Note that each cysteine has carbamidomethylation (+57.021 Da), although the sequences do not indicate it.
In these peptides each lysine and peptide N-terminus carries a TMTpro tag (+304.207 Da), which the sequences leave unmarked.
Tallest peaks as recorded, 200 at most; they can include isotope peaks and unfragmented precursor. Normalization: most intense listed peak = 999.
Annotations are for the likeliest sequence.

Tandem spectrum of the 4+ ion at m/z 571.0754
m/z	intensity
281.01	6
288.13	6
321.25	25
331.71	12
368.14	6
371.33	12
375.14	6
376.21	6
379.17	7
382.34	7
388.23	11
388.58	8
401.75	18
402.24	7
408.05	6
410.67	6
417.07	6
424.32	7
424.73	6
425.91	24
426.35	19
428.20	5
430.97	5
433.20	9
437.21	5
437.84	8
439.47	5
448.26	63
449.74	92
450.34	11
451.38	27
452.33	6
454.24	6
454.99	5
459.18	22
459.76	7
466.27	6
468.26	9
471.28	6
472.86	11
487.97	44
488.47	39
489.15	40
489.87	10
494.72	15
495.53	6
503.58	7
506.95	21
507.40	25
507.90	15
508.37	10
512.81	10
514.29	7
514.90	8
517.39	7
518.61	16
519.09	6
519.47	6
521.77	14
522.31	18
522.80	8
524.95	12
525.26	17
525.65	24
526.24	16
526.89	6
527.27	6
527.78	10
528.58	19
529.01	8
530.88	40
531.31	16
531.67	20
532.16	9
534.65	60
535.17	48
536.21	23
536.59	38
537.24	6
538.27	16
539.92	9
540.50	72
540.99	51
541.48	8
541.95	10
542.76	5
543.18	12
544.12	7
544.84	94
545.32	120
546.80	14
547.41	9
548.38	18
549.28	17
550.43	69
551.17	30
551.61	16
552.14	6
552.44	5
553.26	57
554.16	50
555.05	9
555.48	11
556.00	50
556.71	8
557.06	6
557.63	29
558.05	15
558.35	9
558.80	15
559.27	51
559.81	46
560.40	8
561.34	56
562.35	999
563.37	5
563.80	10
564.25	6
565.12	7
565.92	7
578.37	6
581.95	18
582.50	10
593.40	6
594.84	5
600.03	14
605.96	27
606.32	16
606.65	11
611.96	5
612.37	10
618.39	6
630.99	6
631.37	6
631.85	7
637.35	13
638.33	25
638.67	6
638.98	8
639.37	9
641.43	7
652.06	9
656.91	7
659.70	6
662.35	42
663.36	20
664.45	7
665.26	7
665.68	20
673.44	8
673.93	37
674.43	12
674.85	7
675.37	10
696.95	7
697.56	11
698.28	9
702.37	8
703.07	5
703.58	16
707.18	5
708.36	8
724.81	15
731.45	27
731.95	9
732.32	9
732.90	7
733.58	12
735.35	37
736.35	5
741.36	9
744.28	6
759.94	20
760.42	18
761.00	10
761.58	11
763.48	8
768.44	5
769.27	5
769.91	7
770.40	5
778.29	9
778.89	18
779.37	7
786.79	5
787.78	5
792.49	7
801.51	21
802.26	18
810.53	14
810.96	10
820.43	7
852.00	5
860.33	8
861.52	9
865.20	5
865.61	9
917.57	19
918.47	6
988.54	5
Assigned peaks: 448.26 -> y3 +CIR; 561.34 -> y4 +I; 662.35 -> y5 +T; 673.93 -> b10++; 449.74 -> b10+++; 731.45 -> b11++ +D; 759.94 -> b12++ +G; 663.36 -> y5 isotope
Candidate: SRPPVHALLADGTTICIR
Confidence: near certain, 99%
Formula: C93[13C]7H170N28[15N]2O28S
Calculated mass: 2280.2697 Da
Explained intensity: 9%
Bond coverage: 6 of 17
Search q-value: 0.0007
Protein: Protein acetyltransferase (KY5_7217, A0A291QLA6)
Location: 7-24
Order not fixed by the main ion series: S1-A10, C16-R18

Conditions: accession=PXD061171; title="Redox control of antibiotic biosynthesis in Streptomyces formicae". The sample was sourced from Streptomyces formicae. Recorded for this sample: material: whole-cell biomass; medium: SFM agar; time: 5 days growth. Digestion was done with trypsin. Setup: Orbitrap Eclipse, CID. Low-resolution MS/MS; allow 0.5 m/z on fragment masses.